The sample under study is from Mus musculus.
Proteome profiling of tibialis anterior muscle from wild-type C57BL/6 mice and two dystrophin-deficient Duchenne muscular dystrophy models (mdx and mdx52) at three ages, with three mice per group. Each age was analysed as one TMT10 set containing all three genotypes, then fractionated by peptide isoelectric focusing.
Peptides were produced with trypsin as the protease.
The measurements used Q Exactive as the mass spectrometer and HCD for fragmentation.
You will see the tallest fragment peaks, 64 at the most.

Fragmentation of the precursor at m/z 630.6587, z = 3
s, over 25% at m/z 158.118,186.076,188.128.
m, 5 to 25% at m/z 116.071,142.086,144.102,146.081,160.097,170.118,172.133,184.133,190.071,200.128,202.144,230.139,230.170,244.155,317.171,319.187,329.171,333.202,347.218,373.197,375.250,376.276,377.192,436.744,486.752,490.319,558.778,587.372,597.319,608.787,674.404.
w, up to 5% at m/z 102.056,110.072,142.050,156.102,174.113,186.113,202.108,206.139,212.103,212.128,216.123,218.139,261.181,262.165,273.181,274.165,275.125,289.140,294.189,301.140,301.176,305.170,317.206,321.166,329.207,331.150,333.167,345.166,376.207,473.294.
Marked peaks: E immonium (102.06), cleaved tag (230.17), y3 2+ (294.19), y1 (376.28), y2-NH3 (473.29), b5 2+ (486.75), y2 (490.32), y3 (587.37), b7 2+ (608.79), y4 (674.40)
ID: (tmt)-K(succ)RNEDEDSPNK(tmt)
Confidence in the match: 0.40
Alternatives: none found
Neutral mass: 1888.954 Da